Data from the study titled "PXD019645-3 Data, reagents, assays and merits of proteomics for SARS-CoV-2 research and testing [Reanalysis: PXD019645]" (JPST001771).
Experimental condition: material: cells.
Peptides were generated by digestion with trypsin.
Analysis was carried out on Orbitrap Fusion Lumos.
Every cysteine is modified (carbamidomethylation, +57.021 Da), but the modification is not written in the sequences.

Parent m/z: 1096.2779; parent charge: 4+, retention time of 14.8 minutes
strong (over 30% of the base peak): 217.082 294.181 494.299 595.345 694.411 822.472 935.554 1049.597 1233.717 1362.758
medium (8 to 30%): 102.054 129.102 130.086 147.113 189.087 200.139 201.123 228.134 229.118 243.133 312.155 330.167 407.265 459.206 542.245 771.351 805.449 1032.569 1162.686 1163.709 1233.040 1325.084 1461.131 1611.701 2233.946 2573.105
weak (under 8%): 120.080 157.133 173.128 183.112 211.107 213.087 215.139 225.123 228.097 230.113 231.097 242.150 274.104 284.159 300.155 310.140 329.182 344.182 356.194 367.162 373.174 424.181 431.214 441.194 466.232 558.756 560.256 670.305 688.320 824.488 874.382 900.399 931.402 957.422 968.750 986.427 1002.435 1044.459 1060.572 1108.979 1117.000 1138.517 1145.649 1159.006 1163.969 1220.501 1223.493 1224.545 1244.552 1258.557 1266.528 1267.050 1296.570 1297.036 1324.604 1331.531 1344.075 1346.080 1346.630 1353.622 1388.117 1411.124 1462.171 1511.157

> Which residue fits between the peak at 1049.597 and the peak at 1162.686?
Subtraction gives 113.089, which matches the residue mass of leucine or isoleucine (L/I) (113.084).

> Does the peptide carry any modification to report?
Negative.

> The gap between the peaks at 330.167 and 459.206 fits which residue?
The distance between the peaks is 129.039, which fits the residue mass of glutamate (E), 129.043.

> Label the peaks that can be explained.
imm. E at 102.05 | imm. F at 120.08 | y1-H2O+ at 129.10 | y1-NH3+ at 130.09 | y1+ at 147.11 | internal TV-CO at 173.13 | internal TV-H2O at 183.11 | a2+ at 189.09 | internal LN-CO at 200.14 | internal TV at 201.12 | internal EV-H2O at 211.11 | internal ET-H2O at 213.09 | internal EI-CO at 215.14 | b2+ at 217.08 | internal EI-H2O at 225.12 | internal LN at 228.13 | internal EV at 229.12 | internal TQ at 230.11 | internal ET at 231.10 | internal LQ at 242.15 | internal EI at 243.13 | internal EGS at 274.10 | y2+ at 294.18 | internal VEA at 300.16 | b3-H2O+ at 312.16 | internal QVT at 329.18 | b3+ at 330.17 | internal IET at 344.18 | internal NLQ at 356.19 | internal VGSE at 373.17 | y3+ at 407.27 | a4+ at 431.21 | b4-H2O+ at 441.19 | b4+ at 459.21 | y4+ at 494.30 | b5-H2O+ at 542.25 | b5+ at 560.26 | y5+ at 595.35 | b6-H2O+ at 670.31 | b6+ at 688.32 | y6+ at 694.41 | b7-H2O+ at 771.35 | y7-NH3+ at 805.45 | y7+ at 822.47 | b8-H2O+ at 900.40 | b26+++ at 931.40 | y8+ at 935.55 | b9-H2O+ at 957.42 | y9-NH3+ at 1032.57 | b10-H2O+ at 1044.46 | y9+ at 1049.60 | y10-NH3+ at 1145.65 | y10+ at 1162.69 | b22++ at 1224.55 | y11+ at 1233.72 | b23-NH3++ at 1266.53 | b24++ at 1324.60 | b25-H2O++ at 1344.08 | y12+ at 1362.76 | b26-NH3++ at 1388.12 | b27++ at 1461.13

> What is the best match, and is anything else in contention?
SEIETQTEGSTEKENDEEKGPETVGSEVEALNLQVTSLFK
Confidence: confident, 99%

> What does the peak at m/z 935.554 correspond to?
Assignment for m/z 935.554: y8+, i.e. the last 8 residues (LQVTSLFK), charge 1+.

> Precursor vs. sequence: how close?
The error is +0.1 ppm, given a calculated m/z of 1096.2778.

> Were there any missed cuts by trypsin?
No cut occurred after K13 and K19, so the count is 2.

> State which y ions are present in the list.
y1, y2, y3, y4, y5, y6, y7, y8, y9, y10, y11 and y12.